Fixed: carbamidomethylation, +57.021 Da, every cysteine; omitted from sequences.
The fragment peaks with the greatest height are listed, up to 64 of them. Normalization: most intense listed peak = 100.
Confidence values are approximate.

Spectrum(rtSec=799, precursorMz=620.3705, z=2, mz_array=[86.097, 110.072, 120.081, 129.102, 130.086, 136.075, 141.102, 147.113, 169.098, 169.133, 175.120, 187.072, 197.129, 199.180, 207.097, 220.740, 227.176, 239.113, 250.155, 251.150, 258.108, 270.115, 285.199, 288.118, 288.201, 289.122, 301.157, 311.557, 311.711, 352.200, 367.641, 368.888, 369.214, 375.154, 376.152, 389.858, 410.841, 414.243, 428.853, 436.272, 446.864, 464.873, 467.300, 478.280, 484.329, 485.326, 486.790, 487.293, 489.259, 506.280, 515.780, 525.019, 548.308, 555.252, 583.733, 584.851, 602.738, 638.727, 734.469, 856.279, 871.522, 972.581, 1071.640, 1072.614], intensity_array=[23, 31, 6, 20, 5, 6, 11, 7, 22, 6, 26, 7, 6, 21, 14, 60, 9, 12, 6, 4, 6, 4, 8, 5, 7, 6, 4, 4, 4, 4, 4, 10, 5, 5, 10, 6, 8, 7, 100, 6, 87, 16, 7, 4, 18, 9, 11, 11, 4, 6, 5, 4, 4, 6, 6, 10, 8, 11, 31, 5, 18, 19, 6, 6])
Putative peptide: APVTHIHPLVR
Assignment confidence: 99%
Also possible: none close
Mods: none | Elemental formula: C57H94N18O13 | Calculated mass: 1238.7248 Da | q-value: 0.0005 | Organism: Saccharomyces cerevisiae | Measured neutral mass: 1238.726 Da | Order not fixed by the main ion series: I6-H7, P8-V10
Identified fragments:
- 110.072: imm(H)
- 734.469: y6
- 175.120: y1
- 86.097: imm(L/I)
- 169.098: b2
- 972.581: y8
- 484.329: y4
- 871.522: y7
- 141.102: a2
- 487.293: y8++ 13C
- 486.790: y8++
- 584.851: y10++
- 467.300: y4-NH3
- 250.155: b3-H2O
- 506.280: b5
- 436.272: y7++
- 1071.640: y9
- 369.214: b4
- 352.200: internal THI
- 489.259: internal THIH
- 478.280: y8-NH3++

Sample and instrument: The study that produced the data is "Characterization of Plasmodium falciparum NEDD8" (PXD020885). Sample: Saccharomyces cerevisiae. The study asks whether Plasmodium falciparum NEDD8 is a functional NEDD8 that conjugates to cullins. HA-tagged PfNEDD8 or yeast Rub1 was expressed in a Saccharomyces cerevisiae rub1 deletion strain, and anti-HA immunoprecipitates were analysed by mass spectrometry in three independent experiments. Immunoprecipitates from the wild type strain served as the negative control. Experimental condition: strain: BY4741; material: anti-HA immunoprecipitate of cell lysate; genotype: rub1 deletion expressing HA-tagged yeast Rub1; treatment: anti-HA immunoprecipitation; medium: YPD; extract: in-gel tryptic digest. Protease for the digest: trypsin. Spectra were recorded on Q Exactive HF using HCD fragmentation.